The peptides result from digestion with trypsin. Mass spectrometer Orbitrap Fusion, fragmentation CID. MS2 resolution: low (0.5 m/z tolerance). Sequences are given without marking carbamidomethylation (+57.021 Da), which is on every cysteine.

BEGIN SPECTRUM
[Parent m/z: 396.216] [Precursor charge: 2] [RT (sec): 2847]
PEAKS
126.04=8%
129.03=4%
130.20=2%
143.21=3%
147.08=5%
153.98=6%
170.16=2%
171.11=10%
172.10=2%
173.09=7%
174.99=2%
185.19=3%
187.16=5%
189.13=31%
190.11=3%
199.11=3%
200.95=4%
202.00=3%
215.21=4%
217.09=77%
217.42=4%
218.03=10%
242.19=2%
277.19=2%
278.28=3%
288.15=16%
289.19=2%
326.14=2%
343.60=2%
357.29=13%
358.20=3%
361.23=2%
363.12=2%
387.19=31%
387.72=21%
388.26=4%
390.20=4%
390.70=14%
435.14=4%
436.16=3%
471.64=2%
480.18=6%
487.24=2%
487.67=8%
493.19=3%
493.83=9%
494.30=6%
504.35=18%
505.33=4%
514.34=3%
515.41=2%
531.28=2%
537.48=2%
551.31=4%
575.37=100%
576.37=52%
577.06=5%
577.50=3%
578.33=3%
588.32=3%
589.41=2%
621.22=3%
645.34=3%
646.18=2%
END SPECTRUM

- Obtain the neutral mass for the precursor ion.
  790.417 Da, the result of (m/z minus 1.00728) times 2.

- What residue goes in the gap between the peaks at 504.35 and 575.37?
  It works out to 71.02, which fits alanine (A) (residue mass 71.04).

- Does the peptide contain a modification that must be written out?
  No, there is none to report.

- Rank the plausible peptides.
  - SEAFPLK (0.90)

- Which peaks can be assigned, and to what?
  147.08 [y1], 189.13 [a2], 199.11 [b2-H2O], 217.09 [b2], 242.19 [y2-H2O], 288.15 [b3], 357.29 [y3], 358.20 [y3 isotope], 387.19 [precursor-H2O++], 435.14 [b4], 504.35 [y4], 505.33 [y4 isotope], 514.34 [b5-H2O], 575.37 [y5], 645.34 [b6]

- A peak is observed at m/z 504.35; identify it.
  The peak at m/z 504.35 is the ion y4, which here means the last 4 residues (FPLK), charge 1+.